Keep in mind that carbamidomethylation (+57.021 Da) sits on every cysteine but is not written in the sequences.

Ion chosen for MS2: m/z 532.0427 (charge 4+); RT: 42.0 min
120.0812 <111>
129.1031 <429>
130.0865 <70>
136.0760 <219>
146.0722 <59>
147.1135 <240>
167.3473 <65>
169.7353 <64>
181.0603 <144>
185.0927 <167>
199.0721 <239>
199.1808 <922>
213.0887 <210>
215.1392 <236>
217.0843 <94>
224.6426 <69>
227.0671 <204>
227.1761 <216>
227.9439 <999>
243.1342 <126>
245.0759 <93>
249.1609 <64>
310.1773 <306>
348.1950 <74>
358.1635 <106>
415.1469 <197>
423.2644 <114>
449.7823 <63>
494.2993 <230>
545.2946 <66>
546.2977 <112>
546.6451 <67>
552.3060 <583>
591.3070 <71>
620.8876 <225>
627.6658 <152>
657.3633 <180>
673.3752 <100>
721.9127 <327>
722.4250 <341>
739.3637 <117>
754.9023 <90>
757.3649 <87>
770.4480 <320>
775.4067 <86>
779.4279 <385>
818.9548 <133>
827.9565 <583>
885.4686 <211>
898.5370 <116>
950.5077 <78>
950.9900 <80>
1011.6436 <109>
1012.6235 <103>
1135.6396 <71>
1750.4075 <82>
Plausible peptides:
  LLEDPDSDTKLKLYALYK (confident, 99%)
Modified residues: none; Elemental formula: C98H157N21O31; Calculated mass: 2124.1354 Da; Explained intensity: 70%; Cleavages seen: 14 of 17; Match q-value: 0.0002; Organism: Heterocephalus glaber; Observed mass: 2124.142 Da; Residues whose order the peaks leave open: S7-D8, T9-K10
Peak assignments: y1 = 147.1135, y2 = 310.1773, y3 = 423.2644, y4 = 494.2993, y5 = 657.3633, y6 = 770.4480, y7 = 898.5370, y7²⁺ = 449.7823, y8 = 1011.6436, y10²⁺ = 620.8876, y12²⁺ = 721.9127, y13²⁺ = 779.4279, y14²⁺ = 827.9565, y14³⁺ = 552.3060, y15²⁺ = 885.4686, b2 = 227.1761, y1-H2O = 129.1031, y1-NH3 = 130.0865, y14-H2O²⁺ = 818.9548, a2 = 199.1808, int(DP-CO) = 185.0927, int(DT-H2O) = 199.0721, int(DP) = 213.0887, int(LE-CO) = 215.1392, int(DT) = 217.0843, int(ED-H2O) = 227.0671, int(LE) = 243.1342, int(ED) = 245.0759, int(LYA) = 348.1950, int(LED) = 358.1635, int(DPDS) = 415.1469, Imm-Y = 136.0760

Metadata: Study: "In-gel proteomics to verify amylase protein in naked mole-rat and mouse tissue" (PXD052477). Organisms in this study: Mus musculus and Heterocephalus glaber. The sample: extract: in-gel tryptic digest. The enzyme used for digestion was trypsin. Instrument: Orbitrap Exploris 480, HCD.